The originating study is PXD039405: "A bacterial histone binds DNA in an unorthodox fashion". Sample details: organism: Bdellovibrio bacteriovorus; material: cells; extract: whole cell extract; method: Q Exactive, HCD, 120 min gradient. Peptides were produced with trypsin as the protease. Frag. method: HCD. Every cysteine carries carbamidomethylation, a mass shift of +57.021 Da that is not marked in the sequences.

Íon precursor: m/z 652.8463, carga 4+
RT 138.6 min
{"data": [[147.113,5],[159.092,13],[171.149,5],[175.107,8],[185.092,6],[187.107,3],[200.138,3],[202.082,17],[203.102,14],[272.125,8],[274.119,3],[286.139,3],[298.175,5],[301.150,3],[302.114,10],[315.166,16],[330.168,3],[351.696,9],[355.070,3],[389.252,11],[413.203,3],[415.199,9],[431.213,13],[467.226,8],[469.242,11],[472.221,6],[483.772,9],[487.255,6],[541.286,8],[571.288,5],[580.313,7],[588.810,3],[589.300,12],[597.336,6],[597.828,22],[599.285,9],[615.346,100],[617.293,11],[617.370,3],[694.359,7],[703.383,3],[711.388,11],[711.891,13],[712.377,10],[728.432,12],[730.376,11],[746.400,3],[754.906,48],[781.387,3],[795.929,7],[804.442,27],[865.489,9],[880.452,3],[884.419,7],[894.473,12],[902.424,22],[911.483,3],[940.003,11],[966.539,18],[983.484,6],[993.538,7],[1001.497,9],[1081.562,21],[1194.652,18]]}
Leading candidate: TTLDWLGDVVSNLLDTHIPEGGKK (prob. 0.99)
Modified residues: none | Error: +0.6 ppm | Matched intensity: 87% | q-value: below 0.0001 | Precursor neutral mass: 2607.356 Da | Order taken from the database: L3-D4, N12-L13, P19-E20, G21-K23
Fragment matches:
147.113  y1+
159.092  immonium W
175.107  a2+
185.092  b2-H2O+
187.107  int VS
202.082  int SN
203.102  b2+
272.125  int GDV
274.119  int DW-CO
286.139  int LGD
298.175  b3-H2O+
301.150  int VSN
302.114  int DW
315.166  int SNL
330.168  int TLD
389.252  y4+
413.203  b4-H2O+
415.199  int LDW
431.213  b4+
467.226  int LDTH
469.242  int PEGGK
472.221  int DWLG
483.772  y9++
541.286  y10++
589.300  a5+
597.336  y6-H2O+
597.828  y11++
599.285  b5-H2O+
615.346  y6+
617.293  b5+
711.388  y13++
711.891  y13++ isotope
728.432  y7+
730.376  b6+
746.400  y14-NH3++
754.906  y14++
795.929  y15-NH3++
804.442  y15++
865.489  y8+
884.419  b8-H2O+
902.424  b8+
911.483  y17++
940.003  y18++
966.539  y9+
983.484  b9-H2O+
1001.497  b9+
1081.562  y10+
1194.652  y11+